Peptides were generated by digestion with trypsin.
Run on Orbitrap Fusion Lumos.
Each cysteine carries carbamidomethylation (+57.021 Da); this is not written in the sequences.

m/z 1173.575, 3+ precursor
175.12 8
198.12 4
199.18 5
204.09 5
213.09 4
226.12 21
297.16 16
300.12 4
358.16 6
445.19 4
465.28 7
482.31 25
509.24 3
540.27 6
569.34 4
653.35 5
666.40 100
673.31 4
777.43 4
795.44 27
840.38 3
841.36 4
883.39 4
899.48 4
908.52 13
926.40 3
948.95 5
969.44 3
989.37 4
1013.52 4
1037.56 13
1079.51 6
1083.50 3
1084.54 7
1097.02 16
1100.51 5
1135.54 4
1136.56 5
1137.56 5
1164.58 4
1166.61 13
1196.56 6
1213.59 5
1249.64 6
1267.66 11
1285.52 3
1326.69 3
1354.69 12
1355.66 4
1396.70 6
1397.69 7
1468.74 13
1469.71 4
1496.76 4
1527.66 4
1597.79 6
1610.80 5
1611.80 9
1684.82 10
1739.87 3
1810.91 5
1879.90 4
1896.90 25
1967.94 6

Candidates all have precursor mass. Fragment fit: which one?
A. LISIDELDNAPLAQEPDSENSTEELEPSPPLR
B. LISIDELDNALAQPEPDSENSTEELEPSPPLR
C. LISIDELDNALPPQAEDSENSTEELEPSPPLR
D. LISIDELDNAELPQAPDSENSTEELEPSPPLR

Option D, LISIDELDNAELPQAPDSENSTEELEPSPPLR. Count the b and y ions that match: 18 for A, 18 for B, 16 for C and 22 for D.

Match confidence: confident
Ions assigned:
175.12  y1
198.12  internal PQ-CO
199.18  a2
213.09  internal PD
226.12  internal PQ
297.16  internal PQA
300.12  internal PDS
358.16  internal IDE
445.19  internal SIDE
465.28  y4-NH3
482.31  y4
509.24  internal PQAPD
569.34  y5
653.35  b6-H2O
666.40  y6
777.43  y7-H2O
795.44  y7
899.48  b8
908.52  y8
948.95  y17++
1013.52  b9
1037.56  y9
1084.54  b10
1097.02  y20++
1166.61  y10
1196.56  b11-NH3
1213.59  b11
1249.64  y11-H2O
1267.66  y11
1326.69  b12
1354.69  y12
1468.74  y13
1597.79  y14
1684.82  y15
1896.90  y17
1967.94  y18